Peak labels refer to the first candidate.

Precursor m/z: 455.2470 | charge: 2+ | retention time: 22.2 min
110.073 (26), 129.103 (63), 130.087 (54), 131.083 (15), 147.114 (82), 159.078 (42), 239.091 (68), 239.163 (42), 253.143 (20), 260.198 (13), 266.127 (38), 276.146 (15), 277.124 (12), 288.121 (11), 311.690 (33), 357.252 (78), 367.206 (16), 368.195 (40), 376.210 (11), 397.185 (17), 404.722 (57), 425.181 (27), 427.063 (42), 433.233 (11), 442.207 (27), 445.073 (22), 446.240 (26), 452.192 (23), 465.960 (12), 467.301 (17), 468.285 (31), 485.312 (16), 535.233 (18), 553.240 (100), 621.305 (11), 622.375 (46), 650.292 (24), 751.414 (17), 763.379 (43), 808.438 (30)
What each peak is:
H immonium 110.07
y1-H2O 129.10
y1-NH3 130.09
a2 131.08
y1 147.11
b2 159.08
y2 260.20
internal HQ 266.13
b5++ 277.12
b3 288.12
y5++ 311.69
y3 357.25
y6-H2O++ 367.21
y6++ 376.21
a4 397.19
y7++ 404.72
b4 425.18
p-H2O++ 446.24
internal GEHQ 452.19
y4-H2O 467.30
y4-NH3 468.29
y4 485.31
b5-H2O 535.23
b5 553.24
y5 622.38
b6 650.29
y6 751.41
b7 763.38
y7 808.44
Call: TGEHQPLK
Match probability: 0.99
Precursor error: +8.6 ppm | Share of listed intensity explained: 76% | Backbone bonds with an ion: 7 of 7 | Residues the ladder does not order: none

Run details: Sampled organism(s): Homo sapiens. Proteolysis was carried out with trypsin. The fragments were produced by HCD.